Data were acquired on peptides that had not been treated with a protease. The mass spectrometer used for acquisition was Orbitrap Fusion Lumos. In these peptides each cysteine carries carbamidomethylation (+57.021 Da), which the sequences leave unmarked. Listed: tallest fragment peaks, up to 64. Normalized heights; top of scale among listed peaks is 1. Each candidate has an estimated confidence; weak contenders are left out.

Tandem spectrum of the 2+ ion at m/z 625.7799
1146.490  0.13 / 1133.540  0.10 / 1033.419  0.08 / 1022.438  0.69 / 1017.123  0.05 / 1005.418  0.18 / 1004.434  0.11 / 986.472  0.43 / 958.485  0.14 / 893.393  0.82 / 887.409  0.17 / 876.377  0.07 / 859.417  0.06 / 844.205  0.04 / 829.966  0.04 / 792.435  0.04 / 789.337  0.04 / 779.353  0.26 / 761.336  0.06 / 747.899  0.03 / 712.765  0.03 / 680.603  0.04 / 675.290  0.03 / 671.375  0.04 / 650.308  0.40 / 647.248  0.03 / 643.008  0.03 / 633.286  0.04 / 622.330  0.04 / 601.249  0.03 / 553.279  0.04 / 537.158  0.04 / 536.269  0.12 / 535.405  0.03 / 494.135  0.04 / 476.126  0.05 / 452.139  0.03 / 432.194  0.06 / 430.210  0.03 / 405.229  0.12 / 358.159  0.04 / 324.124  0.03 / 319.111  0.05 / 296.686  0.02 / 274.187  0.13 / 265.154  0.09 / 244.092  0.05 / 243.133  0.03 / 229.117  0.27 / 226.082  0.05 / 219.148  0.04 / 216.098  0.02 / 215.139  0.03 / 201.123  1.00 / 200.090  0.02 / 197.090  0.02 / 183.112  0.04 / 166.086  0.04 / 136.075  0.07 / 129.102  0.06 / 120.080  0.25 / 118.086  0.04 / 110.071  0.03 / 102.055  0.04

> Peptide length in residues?
Number of residues: 10.

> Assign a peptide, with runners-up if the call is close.
DLENENMMRV
Chance of being right: 99%

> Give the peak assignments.
102.055,E immonium
118.086,y1
201.123,a2
215.139,int. LE-CO
216.098,int. EN-CO
226.082,int. EN-H2O
229.117,b2
243.133,int. LE
244.092,int. EN
274.187,y2
358.159,b3
405.229,y3
536.269,y4
601.249,b5
633.286,y5-NH3
650.308,y5
761.336,y6-H2O
779.353,y6
876.377,y7-NH3
893.393,y7
1004.434,y8-H2O
1005.418,y8-NH3
1022.438,y8

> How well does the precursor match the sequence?
Taking 625.7788 as the calculated m/z, the error equals +1.7 ppm.

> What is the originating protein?
Formin-like protein 3 (FMNL3, Q8IVF7, Homo sapiens), residues 414 to 423.